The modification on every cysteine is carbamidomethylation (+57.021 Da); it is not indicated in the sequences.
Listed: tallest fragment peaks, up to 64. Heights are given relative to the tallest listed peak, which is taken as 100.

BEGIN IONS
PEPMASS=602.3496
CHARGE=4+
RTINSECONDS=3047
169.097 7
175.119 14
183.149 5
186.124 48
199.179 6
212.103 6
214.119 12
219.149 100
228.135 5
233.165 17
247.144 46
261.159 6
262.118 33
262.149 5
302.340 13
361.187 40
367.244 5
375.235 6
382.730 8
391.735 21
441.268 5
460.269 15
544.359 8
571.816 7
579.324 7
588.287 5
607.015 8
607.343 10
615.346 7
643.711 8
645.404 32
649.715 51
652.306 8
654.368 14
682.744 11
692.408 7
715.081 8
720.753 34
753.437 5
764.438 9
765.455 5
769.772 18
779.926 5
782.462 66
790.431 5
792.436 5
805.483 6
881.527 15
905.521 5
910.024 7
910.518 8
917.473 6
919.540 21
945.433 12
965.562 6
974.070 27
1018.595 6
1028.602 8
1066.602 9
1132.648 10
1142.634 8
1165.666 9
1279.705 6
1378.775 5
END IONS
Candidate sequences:
#1 VFNVPLRPDIINFVHTQLRK - 0.99
PTMs: none | Precursor error: -0.1 ppm | Matched intensity: 68% | Cleavages seen: 10 of 19 | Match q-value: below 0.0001 | Observed mass: 2405.369 Da
Assigned peaks: 186.124: internal NV-CO, 214.119: internal NV, 219.149: a2, 228.135: internal IN, 247.144: b2, 262.118: internal FN, 361.187: b3, 367.244: internal PLR, 382.730: y6-H2O++, 391.735: y6++, 441.268: y7++, 544.359: y4, 571.816: y9++, 579.324: internal PLRPD, 645.404: y5, 649.715: y16+++, 682.744: y17+++, 692.408: internal PLRPDI, 720.753: y18+++, 769.772: y19+++, 782.462: y6, 881.527: y7, 905.521: b8-H2O, 965.562: y16-NH3++, 974.070: y16++, 1028.602: y8, 1142.634: y9, 1378.775: b12

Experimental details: The material is from Giardia duodenalis assemblage B. Experimental condition: strain: WBC6; material: trophozoites; genotype: wild type (untransfected); medium: modified TYI-S-33. Protease used: trypsin. Mass spectrometer: Q Exactive HF. Fragmentation method: HCD.